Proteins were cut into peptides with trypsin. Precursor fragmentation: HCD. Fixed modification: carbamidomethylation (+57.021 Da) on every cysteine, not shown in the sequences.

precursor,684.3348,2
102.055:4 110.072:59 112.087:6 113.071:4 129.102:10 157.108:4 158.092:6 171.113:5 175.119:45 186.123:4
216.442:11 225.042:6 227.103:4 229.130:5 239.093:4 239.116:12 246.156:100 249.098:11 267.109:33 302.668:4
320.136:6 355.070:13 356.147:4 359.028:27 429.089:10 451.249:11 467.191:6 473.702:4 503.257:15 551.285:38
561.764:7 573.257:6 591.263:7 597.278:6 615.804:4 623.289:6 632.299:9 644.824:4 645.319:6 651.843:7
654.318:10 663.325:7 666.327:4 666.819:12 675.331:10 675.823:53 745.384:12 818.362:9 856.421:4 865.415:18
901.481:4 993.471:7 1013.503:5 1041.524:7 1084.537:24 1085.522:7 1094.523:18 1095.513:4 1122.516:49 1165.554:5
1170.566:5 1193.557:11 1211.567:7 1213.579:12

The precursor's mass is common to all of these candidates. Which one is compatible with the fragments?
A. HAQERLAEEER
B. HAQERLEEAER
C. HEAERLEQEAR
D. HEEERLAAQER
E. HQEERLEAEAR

C = HEAERLEQEAR. Totals of matched b and y ions: 4 for A, 5 for B, 18 for C, 8 for D and 8 for E.

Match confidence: secure
Explained peaks:
mz,ion
175.119,y1 +R
246.156,y2 +A
503.257,y4 +QE
632.299,y5 +E
745.384,y6 +L
901.481,y7 +R
451.249,y7++
551.285,y9++ +AE
615.804,y10++ +E
267.109,b2 +HE
467.191,b4 +AE
623.289,b5 +R
865.415,b7 +LE
993.471,b8 +Q
1122.516,b9 +E
561.764,b9++
1193.557,b10 +A
597.278,b10++
157.108,y1-H2O
158.092,y1-NH3
229.130,y2-NH3
1013.503,y8-NH3
1084.537,y9-NH3
1213.579,y10-NH3
249.098,b2-H2O
320.136,b3-H2O
239.116,a2
1094.523,a9
1165.554,a10
675.331,precursor-H2O++
675.823,precursor-NH3++
102.055,imm(E)
110.072,imm(H)
112.087,imm(R-NH3)